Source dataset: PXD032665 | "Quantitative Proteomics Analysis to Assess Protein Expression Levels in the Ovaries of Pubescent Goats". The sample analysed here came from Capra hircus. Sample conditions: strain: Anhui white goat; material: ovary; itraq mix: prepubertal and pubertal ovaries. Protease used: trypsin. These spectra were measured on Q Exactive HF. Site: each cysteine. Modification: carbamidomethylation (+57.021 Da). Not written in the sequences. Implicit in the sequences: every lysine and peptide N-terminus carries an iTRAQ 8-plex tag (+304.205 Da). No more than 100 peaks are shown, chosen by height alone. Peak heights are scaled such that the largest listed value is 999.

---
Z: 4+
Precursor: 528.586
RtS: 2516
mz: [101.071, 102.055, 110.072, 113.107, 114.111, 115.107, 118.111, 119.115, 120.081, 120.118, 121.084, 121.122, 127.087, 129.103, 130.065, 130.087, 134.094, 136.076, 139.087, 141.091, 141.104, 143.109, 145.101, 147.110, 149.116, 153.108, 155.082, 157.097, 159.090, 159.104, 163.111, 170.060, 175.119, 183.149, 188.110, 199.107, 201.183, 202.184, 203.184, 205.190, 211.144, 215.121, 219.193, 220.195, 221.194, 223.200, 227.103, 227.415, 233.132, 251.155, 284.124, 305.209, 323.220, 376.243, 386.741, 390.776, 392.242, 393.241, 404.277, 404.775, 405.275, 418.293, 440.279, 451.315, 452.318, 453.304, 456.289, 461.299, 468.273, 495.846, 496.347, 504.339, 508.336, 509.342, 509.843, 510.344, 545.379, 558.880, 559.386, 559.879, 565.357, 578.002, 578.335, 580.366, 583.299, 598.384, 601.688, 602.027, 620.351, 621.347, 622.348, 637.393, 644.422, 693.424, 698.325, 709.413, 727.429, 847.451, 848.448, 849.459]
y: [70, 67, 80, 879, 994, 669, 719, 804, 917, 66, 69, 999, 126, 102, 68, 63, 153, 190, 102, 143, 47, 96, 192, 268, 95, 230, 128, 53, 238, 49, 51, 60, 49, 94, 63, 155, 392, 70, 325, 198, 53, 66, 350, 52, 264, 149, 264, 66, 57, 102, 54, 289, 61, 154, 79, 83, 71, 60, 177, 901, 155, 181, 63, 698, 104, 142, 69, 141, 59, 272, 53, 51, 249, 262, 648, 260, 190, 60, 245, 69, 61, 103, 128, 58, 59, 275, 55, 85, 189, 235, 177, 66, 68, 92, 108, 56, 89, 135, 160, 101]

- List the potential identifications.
  AKPLVLGPEFK
Estimated confidence: almost certain
Also possible: none

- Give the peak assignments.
  102.055: imm(E), 113.107: reporter ion, 114.111: reporter ion, 115.107: reporter ion, 118.111: reporter ion, 119.115: reporter ion, 120.118: reporter ion, 121.122: reporter ion, 284.124: int(GPE), 305.209: intact tag, 376.243: b1, 404.775: b2++, 405.275: b2++ M+1, 451.315: y1, 452.318: y1 M+1, 453.304: b3++, 509.843: b4++, 510.344: b4++ M+1, 559.386: b5++, 598.384: y2, 644.422: b7++, 709.413: y3-H2O, 727.429: y3

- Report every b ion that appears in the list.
  b1, b2, b3, b4, b5 and b7.

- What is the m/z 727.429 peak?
  Ion: y3. m/z: 727.429. Corresponds to the last 3 residues (EFK), charge 1+.

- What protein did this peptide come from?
  Polypeptide N-acetylgalactosaminyltransferase (GALNT7, A0A452E387), residues 153 to 163.